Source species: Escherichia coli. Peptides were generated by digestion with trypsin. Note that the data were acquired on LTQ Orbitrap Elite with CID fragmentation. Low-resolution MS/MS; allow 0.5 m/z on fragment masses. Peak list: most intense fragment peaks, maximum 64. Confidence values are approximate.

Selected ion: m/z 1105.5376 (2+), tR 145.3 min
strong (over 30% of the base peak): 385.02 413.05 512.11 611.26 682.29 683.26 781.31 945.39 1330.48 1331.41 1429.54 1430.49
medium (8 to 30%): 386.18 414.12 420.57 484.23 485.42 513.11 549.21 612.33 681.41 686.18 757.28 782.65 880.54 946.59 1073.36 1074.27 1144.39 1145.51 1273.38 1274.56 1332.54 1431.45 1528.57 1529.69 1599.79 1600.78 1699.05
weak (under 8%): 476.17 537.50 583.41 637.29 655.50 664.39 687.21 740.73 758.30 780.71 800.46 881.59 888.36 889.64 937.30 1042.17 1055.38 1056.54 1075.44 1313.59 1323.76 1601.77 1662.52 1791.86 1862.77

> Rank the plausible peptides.
[-17.0265]-QSDVVVAVVGEAQGMAHEASSR
Confidence in the match: very strong

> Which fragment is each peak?
a4+ = 385.02 | b4+ = 413.05 | b4+ isotope = 414.12 | a5+ = 484.23 | b5+ = 512.11 | b5+ isotope = 513.11 | y5+ = 549.21 | b6+ = 611.26 | b6+ isotope = 612.33 | y12++ = 637.29 | b7-H2O+ = 664.39 | b7+ = 682.29 | b7+ isotope = 683.26 | y6+ = 686.18 | y6+ isotope = 687.21 | y7+ = 757.28 | y7+ isotope = 758.30 | b8+ = 781.31 | y16++ = 800.46 | b9+ = 880.54 | b9+ isotope = 881.59 | y8+ = 888.36 | b10+ = 937.30 | y9+ = 945.39 | y10-H2O+ = 1055.38 | y10+ = 1073.36 | y10+ isotope = 1074.27 | y11+ = 1144.39 | y11+ isotope = 1145.51 | y12+ = 1273.38 | y12+ isotope = 1274.56 | y13-NH3+ = 1313.59 | y13+ = 1330.48 | y13+ isotope = 1331.41 | y14+ = 1429.54 | y14+ isotope = 1430.49 | y15+ = 1528.57 | y15+ isotope = 1529.69 | y16+ = 1599.79 | y16+ isotope = 1600.78

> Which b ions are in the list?
b4, b5, b6, b7, b8, b9 and b10.

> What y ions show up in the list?
y5, y6, y7, y8, y9, y10, y11, y12, y13, y14, y15 and y16.

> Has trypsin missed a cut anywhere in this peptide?
No site was missed.

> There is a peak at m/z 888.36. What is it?
That peak, m/z 888.36, is y8+: the last 8 residues (MAHEASSR), charge 1+.